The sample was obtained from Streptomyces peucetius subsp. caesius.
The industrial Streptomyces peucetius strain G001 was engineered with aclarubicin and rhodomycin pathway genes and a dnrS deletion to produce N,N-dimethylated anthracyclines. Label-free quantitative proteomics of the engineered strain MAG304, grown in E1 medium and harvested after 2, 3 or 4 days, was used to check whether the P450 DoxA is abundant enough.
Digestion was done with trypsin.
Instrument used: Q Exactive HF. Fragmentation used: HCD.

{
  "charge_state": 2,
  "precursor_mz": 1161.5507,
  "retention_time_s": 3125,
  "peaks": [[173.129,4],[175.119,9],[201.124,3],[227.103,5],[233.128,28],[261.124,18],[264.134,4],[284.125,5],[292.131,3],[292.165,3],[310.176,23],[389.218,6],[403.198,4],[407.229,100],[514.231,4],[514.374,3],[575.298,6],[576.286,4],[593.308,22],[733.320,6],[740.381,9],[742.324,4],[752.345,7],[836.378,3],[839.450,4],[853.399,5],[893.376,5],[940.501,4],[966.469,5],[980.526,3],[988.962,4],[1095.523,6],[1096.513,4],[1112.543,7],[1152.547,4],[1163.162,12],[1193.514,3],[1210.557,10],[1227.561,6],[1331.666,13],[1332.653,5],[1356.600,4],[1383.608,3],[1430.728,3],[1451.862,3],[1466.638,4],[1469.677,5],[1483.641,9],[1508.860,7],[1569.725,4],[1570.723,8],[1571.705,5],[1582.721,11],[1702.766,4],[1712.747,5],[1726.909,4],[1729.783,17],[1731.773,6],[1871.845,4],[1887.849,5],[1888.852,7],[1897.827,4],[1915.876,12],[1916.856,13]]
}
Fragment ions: internal PY-CO = 233.128, internal PY = 261.124, y2-H2O = 292.165, y2 = 310.176, y3-H2O = 389.218, y3 = 407.229, y4-H2O = 575.298, y4-NH3 = 576.286, y4 = 593.308, b14-H2O++ = 733.320, y5 = 740.381, b14++ = 742.324, b7 = 752.345, b8-NH3 = 836.378, y6 = 839.450, b8 = 853.399, b9 = 966.469, b10 = 1095.523, y9 = 1112.543, precursor-H2O++ = 1152.547, b11-NH3 = 1193.514, b11 = 1210.557, y10 = 1227.561, y11 = 1356.600, b14-NH3 = 1466.638, y12 = 1469.677, b14 = 1483.641, y13 = 1570.723, b15 = 1582.721, b16-NH3 = 1712.747, b16 = 1729.783, b17-H2O = 1897.827, b17 = 1915.876
Shortlist:
- FAQGPNHTLEDGSEVFWPYK | confident
Elemental formula: C108H148N26O32
Precursor error: +5.0 ppm
Matched intensity: 69%
Backbone bonds with an ion: 10 of 19
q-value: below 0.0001
Residues the ladder does not order: F1-H7, G12-E14, Y19-K20